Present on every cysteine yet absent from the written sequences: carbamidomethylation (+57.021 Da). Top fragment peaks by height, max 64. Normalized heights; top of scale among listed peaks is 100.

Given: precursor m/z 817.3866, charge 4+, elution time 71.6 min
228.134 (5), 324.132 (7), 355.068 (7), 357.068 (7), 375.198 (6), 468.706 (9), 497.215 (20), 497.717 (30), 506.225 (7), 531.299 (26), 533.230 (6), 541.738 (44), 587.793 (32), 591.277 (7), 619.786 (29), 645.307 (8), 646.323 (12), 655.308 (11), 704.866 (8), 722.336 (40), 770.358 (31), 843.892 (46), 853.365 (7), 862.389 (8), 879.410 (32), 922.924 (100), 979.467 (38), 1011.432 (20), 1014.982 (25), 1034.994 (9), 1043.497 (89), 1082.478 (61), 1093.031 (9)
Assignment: DAHPMAVMTGAVGALSAFYSDSINVDDARER
Match confidence: 0.99
Alternatives: none close
Modifications: none
Formula: C138H216N40O48S2
Bonds covered: 16 of 30
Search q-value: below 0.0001
Protein: Citrate synthase (CCNA_01983, A0A0H3C985)
Position in protein: 127-157
Species: Caulobacter vibrioides
Residues whose order the peaks leave open: D1-H3, P4-V7, T9-G10, Y19-S20, S22-D26, A28-R31
Interpreted peaks:
m/z 922.924: y16++
m/z 1043.497: y19++
m/z 1082.478: b11+
m/z 843.892: y14++
m/z 541.738: b11++
m/z 722.336: b7+
m/z 979.467: y17++
m/z 879.410: y15++
m/z 587.793: y10++
m/z 770.358: y13++
m/z 619.786: b13++
m/z 531.299: y4+
m/z 1014.982: y18++
m/z 1011.432: b10+
m/z 497.215: b10-H2O++
m/z 646.323: y5+
m/z 655.308: b14++
m/z 1034.994: y19-NH3++
m/z 468.706: b9-H2O++
m/z 1093.031: y20++
m/z 645.307: y11++
m/z 853.365: b8+
m/z 591.277: b12++
m/z 324.132: b3+
m/z 506.225: b10++
m/z 228.134: internal IN

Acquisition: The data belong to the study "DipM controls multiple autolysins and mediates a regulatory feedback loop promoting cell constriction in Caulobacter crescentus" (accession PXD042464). The sample was prepared from Caulobacter vibrioides. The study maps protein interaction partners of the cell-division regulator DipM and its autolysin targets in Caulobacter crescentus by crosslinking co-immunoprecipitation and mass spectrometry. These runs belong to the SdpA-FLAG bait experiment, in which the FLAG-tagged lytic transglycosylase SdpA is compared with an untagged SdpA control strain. Sample conditions: strain: NA1000 derivative; material: cells; extract: anti-FLAG co-immunoprecipitation after formaldehyde crosslinking. Digestion was done with trypsin. The fragmentation method was HCD, and the measurements were made on Q Exactive Plus.